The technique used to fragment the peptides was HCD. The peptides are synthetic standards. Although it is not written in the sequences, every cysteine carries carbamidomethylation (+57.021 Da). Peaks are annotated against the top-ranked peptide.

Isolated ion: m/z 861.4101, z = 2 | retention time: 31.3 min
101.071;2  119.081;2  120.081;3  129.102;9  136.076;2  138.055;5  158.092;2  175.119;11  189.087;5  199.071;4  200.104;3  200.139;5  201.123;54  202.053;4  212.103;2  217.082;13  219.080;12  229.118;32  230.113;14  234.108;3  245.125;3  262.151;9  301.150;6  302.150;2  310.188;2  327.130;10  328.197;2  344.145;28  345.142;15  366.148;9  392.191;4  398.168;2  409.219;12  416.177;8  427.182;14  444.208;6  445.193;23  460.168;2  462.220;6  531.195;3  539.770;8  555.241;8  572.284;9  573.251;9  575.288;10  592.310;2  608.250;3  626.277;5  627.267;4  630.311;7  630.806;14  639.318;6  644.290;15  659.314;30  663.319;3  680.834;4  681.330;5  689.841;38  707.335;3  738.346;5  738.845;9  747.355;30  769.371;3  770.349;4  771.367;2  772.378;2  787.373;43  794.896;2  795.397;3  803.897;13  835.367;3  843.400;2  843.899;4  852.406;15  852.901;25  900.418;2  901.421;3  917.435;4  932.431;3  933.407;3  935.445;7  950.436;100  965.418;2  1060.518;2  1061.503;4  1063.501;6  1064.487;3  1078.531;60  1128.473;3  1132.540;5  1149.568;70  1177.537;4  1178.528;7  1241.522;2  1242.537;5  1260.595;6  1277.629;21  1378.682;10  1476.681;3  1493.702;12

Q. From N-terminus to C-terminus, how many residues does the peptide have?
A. Its length is 14 residues.

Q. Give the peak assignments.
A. 175.119: y1 +R, 262.151: y2 +S, 409.219: y3 +F, 572.284: y4 +Y, 659.314: y5 +S, 787.373: y6 +Q, 950.436: y7 +Y, 1078.531: y8 +K, 539.770: y8++, 1149.568: y9 +A, 575.288: y9++, 1277.629: y10 +Q, 639.318: y10++, 1378.682: y11 +T, 689.841: y11++, 1493.702: y12 +D, 747.355: y12++, 803.897: y13++ +I, 229.118: b2 +DI, 344.145: b3 +D, 445.193: b4 +T, 573.251: b5 +Q, 644.290: b6 +A, 772.378: b7 +K, 935.445: b8 +Y, 1063.501: b9 +Q, 158.092: y1-NH3, 245.125: y2-NH3, 392.191: y3-NH3, 770.349: y6-NH3, 932.431: y7-H2O, 933.407: y7-NH3, 1060.518: y8-H2O, 1061.503: y8-NH3, 1260.595: y10-NH3, 630.311: y10-H2O++, 630.806: y10-NH3++, 680.834: y11-H2O++, 681.330: y11-NH3++, 1476.681: y12-NH3, 738.346: y12-H2O++, 738.845: y12-NH3++, 794.896: y13-H2O++, 427.182: b4-H2O, 555.241: b5-H2O, 626.277: b6-H2O, 627.267: b6-NH3, 917.435: b8-H2O, 201.123: a2, 852.406: prec-H2O++, 852.901: prec-NH3++, 189.087: internal-DT-CO, 199.071: internal-DT-H2O, 200.104: internal-QA, 200.139: internal-AK, 212.103: internal-TQ-H2O, 217.082: internal-DT, 230.113: internal-TQ, 301.150: internal-TQA, 327.130: internal-DTQ-H2O, 328.197: internal-QAK, 345.142: internal-DTQ, 398.168: internal-SYF, 416.177: internal-DTQA, 101.071: immonium Q, 120.081: immonium F, 136.076: immonium Y, 795.397: y13-H2O++ 13C

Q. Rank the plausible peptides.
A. DIDTQAKYQSYFSR [99%]

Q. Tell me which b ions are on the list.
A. b2, b3, b4, b5, b6, b7, b8 and b9.

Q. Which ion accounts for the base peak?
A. m/z 950.436, ion y7, the last 7 residues (YQSYFSR), charge 1+.

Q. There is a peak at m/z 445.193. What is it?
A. m/z 445.193 is assigned as b4, that is, the first 4 residues (DIDT), charge 1+.